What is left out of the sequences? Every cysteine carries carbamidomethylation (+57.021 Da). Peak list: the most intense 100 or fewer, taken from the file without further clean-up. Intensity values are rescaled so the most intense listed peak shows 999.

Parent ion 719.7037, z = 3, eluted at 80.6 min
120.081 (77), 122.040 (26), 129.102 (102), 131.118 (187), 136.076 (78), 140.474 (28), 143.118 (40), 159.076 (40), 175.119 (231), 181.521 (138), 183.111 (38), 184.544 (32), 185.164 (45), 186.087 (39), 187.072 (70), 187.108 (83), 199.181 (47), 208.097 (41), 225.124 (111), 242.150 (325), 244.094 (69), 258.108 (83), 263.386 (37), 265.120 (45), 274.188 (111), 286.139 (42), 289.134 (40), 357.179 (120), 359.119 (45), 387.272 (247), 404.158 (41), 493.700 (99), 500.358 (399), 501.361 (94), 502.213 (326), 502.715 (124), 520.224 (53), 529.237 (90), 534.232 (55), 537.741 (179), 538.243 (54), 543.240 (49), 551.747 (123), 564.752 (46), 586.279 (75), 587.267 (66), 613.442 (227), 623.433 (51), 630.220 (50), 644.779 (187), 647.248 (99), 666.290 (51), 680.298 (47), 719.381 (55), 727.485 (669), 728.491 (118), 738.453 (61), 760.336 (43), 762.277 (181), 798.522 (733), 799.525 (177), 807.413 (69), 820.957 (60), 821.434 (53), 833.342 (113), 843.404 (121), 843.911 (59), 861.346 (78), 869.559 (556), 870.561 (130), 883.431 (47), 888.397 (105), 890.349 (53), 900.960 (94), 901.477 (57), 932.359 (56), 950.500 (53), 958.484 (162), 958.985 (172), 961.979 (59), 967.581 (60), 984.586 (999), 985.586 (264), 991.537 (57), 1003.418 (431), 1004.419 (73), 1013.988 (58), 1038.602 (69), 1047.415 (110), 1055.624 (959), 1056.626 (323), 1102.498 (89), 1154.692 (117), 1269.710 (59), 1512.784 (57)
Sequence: LQDCKDQDVADAANLLLVR
Chance of being right: 0.99
Mods: only the fixed ones
Elemental formula: C90H153N27O32S
Calculated mass: 2156.0896 Da
Mass error: -0.1 ppm
Intensity explained: 73%
Bonds covered: 16 of 18
Protein match: ARM repeats containing protein (TGME49_261440, A0A125YNN5)
Species: Toxoplasma gondii
Measured neutral mass: 2156.089 Da
Peaks accounted for:
internal-AD-CO 159.076
y1 175.119
internal-AN 186.087
internal-AD 187.072
b2-NH3 225.124
b2 242.150
internal-QD 244.094
internal-ADA 258.108
y2 274.188
internal-DVA 286.139
internal-CK 289.134
b3 357.179
internal-DQD 359.119
y3 387.272
internal-DCK 404.158
b8-NH3++ 493.700
y4 500.358
y4 isotope 501.361
b8++ 502.213
b8++ isotope 502.715
b9++ 551.747
b10++ 587.267
y5 613.442
b11++ 644.779
b12++ 680.298
y6 727.485
y6 isotope 728.491
b6 760.336
y7 798.522
y7 isotope 799.525
y15++ 820.957
y8 869.559
y8 isotope 870.561
b7 888.397
y17++ 958.484
y17++ isotope 958.985
y9 984.586
y9 isotope 985.586
b8 1003.418
b8 isotope 1004.419
y10-NH3 1038.602
y10 1055.624
y10 isotope 1056.626
y11 1154.692
y12 1269.710

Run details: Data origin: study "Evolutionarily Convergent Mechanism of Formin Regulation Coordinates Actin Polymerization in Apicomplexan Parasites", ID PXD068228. Source organism: Toxoplasma gondii ME49. Experimental condition: strain: ME49; extract: in-gel tryptic digest. The protein sample was treated with trypsin for digestion. Mass spectrometer: Orbitrap Eclipse.